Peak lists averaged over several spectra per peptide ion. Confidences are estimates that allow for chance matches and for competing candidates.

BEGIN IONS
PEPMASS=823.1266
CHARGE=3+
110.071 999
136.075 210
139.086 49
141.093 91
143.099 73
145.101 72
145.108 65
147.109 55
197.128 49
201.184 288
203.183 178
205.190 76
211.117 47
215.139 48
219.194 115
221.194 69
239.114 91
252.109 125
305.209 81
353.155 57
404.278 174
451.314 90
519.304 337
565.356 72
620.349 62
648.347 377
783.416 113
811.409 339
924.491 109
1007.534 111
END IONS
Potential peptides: {"[iTRAQ8plex]-VDEYITHNLTLGEINK[iTRAQ8plex]": "90%"}
Modifications: an iTRAQ 8-plex tag on the N-terminus and an iTRAQ 8-plex tag on K16 | From protein: Alcohol dehydrogenase class-3 (ADH2, Q96533) | Taxon: Arabidopsis thaliana
Peak assignments:
* 451.314 = y1
* 565.356 = y2
* 404.278 = b1
* 519.304 = b2
* 648.347 = b3
* 811.409 = b4
* 924.491 = b5
* 1007.534 = b6-H2O
* 620.349 = a3
* 783.416 = a4
* 197.128 = IT-H2O internal
* 211.117 = TH-CO internal
* 215.139 = IT internal
* 239.114 = TH internal
* 252.109 = HN internal
* 353.155 = THN internal
* 110.071 = H immonium
* 136.075 = Y immonium
* 305.209 = cleaved tag

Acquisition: Organism: Arabidopsis thaliana. Precursor fragmentation: HCD.